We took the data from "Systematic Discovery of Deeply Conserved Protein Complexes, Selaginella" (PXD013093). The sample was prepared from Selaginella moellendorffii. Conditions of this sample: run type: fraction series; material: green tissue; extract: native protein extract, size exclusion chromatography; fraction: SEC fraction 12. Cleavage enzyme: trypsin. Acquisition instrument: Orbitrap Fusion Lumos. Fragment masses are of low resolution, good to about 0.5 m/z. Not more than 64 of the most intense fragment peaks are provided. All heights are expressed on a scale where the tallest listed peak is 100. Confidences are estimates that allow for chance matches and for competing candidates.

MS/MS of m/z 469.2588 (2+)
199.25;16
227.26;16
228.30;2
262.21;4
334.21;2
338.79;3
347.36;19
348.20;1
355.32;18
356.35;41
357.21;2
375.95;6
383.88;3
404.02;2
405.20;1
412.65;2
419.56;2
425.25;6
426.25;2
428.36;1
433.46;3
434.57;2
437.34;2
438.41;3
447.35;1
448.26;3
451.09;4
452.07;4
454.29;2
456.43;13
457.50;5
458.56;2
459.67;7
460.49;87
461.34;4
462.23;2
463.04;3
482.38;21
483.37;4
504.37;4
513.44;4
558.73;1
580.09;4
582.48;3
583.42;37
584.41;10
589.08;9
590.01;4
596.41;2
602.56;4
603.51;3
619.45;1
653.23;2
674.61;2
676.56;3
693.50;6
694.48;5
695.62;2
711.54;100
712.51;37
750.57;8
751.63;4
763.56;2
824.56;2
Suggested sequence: LIQTGYSR
Certainty: 99%
Share of listed intensity explained: 78%
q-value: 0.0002
Peaks accounted for:
199.25;16 <a2>
227.26;16 <b2>
228.30;2 <none>
262.21;4 <y2>
334.21;2 <none>
338.79;3 <none>
347.36;19 <y6-H2O++>
348.20;1 <none>
355.32;18 <b3>
356.35;41 <y6++>
357.21;2 <none>
375.95;6 <none>
383.88;3 <none>
404.02;2 <none>
405.20;1 <none>
412.65;2 <none>
419.56;2 <none>
425.25;6 <y3>
426.25;2 <y3 13C>
428.36;1 <none>
433.46;3 <none>
434.57;2 <none>
437.34;2 <none>
438.41;3 <b4-H2O>
447.35;1 <none>
448.26;3 <none>
451.09;4 <none>
452.07;4 <none>
454.29;2 <none>
456.43;13 <b4>
457.50;5 <b4 13C>
458.56;2 <none>
459.67;7 <none>
460.49;87 <parent-H2O++>
461.34;4 <none>
462.23;2 <none>
463.04;3 <none>
482.38;21 <y4>
483.37;4 <y4 13C>
504.37;4 <none>
513.44;4 <b5>
558.73;1 <none>
580.09;4 <none>
582.48;3 <none>
583.42;37 <y5>
584.41;10 <y5 13C>
589.08;9 <none>
590.01;4 <none>
596.41;2 <none>
602.56;4 <none>
603.51;3 <none>
619.45;1 <none>
653.23;2 <none>
674.61;2 <none>
676.56;3 <b6>
693.50;6 <y6-H2O>
694.48;5 <none>
695.62;2 <none>
711.54;100 <y6>
712.51;37 <y6 13C>
750.57;8 <none>
751.63;4 <none>
763.56;2 <none>
824.56;2 <none>